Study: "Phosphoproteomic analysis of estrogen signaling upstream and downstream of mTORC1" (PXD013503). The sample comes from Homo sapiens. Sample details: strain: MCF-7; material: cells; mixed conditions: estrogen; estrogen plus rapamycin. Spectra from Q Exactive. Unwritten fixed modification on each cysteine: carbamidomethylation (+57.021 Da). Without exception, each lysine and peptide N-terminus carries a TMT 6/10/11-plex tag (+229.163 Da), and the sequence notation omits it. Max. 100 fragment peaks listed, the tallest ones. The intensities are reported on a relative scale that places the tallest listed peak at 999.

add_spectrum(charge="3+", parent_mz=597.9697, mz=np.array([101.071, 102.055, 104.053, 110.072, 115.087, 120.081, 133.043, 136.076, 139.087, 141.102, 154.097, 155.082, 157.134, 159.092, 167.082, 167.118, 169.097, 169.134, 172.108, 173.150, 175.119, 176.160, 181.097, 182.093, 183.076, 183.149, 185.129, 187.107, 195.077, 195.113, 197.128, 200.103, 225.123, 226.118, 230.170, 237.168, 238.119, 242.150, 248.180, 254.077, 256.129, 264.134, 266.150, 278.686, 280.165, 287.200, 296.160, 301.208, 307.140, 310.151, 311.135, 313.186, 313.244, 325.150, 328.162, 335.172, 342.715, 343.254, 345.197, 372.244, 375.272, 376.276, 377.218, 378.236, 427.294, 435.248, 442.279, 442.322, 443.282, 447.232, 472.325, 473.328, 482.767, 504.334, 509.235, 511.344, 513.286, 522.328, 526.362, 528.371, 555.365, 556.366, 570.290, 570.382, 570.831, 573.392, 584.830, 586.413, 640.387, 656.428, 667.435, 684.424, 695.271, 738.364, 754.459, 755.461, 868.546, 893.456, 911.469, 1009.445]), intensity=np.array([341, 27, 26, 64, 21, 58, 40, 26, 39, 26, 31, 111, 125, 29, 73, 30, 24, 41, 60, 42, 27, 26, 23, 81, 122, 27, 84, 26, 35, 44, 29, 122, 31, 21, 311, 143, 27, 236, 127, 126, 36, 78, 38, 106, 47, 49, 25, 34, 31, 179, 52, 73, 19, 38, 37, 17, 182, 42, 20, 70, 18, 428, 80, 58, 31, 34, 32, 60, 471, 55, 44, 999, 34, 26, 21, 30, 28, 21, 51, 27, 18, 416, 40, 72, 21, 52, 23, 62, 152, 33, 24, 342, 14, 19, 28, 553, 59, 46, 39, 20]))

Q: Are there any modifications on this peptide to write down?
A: Yes, as follows: phosphorylation on Y3 and phosphorylation on T5.

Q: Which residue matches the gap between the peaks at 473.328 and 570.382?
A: The spacing comes out at 97.054. That corresponds to proline (P), residue mass 97.053.

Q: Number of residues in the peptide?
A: 10 residues long.

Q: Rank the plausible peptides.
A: LVY(ph)LT(ph)ENPPK
Probability: 90%

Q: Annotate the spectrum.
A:
102.06: imm. E
136.08: imm. Y
230.17: tag ion
237.17: y2²⁺
342.72: y4²⁺
343.25: b1
376.28: y1
442.32: b2
473.33: y2
570.38: y3
684.42: y4

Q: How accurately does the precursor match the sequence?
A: The calculated m/z equals 597.9748; accordingly, the error equals -8.6 ppm.

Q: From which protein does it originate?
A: Uncharacterized protein C12orf56 (C12orf56, Q8IXR9), residues 59 to 68.

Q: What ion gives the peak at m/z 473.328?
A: The m/z 473.328 peak is y2, meaning the last 2 residues (PK), charge 1+.

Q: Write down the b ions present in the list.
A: b1 and b2.